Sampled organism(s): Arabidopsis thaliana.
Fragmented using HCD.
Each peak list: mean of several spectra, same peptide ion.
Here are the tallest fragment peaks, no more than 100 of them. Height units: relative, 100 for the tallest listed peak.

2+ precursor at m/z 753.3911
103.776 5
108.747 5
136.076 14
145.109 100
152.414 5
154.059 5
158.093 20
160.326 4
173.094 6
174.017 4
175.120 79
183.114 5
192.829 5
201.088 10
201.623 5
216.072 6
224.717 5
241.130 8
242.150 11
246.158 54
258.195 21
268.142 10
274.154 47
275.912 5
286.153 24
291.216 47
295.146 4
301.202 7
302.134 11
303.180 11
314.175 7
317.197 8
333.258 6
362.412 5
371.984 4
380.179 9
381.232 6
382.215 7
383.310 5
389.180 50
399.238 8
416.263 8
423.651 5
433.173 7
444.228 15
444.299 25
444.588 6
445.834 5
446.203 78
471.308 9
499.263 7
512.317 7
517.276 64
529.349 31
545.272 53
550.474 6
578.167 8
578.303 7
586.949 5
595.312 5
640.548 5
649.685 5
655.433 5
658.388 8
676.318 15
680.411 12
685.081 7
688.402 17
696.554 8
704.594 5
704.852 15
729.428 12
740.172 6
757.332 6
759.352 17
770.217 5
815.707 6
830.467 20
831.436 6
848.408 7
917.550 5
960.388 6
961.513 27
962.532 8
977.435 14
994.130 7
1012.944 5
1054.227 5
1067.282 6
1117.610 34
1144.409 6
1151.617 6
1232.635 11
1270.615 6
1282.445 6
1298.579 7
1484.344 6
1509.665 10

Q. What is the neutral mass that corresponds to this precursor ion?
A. The calculation (m/z − 1.00728) × 2 returns 1504.768 Da.

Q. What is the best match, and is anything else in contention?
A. [iTRAQ4plex]-EDGVMTAELLQR
Estimated confidence: 99%

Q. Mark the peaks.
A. {"tag ion": 145.109, "y1-NH3": 158.093, "int TA": 173.094, "y1": 175.120, "int AE": 201.088, "int LQ": 242.150, "a1": 246.158, "b1": 274.154, "y2-NH3": 286.153, "int TAE": 302.134, "y2": 303.180, "int AEL": 314.175, "b2": 389.180, "y3-NH3": 399.238, "y3": 416.263, "int MTAE": 433.173, "b3": 446.203, "y4-NH3": 512.317, "a4": 517.276, "y4": 529.349, "b4": 545.272, "y5": 658.388, "b5": 676.318, "y6": 729.428, "b6-H2O": 759.352, "y7": 830.467, "b7": 848.408, "y8": 961.513, "y8 isotope": 962.532, "b8": 977.435, "y10": 1117.610, "y11": 1232.635}

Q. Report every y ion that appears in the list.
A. y1, y2, y3, y4, y5, y6, y7, y8, y10 and y11.

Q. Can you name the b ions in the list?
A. b1, b2, b3, b4, b5, b7 and b8.

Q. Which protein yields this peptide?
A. Protein disulfide isomerase pTAC5, chloroplastic (PTAC5, A1A6M1), residues 230 to 241.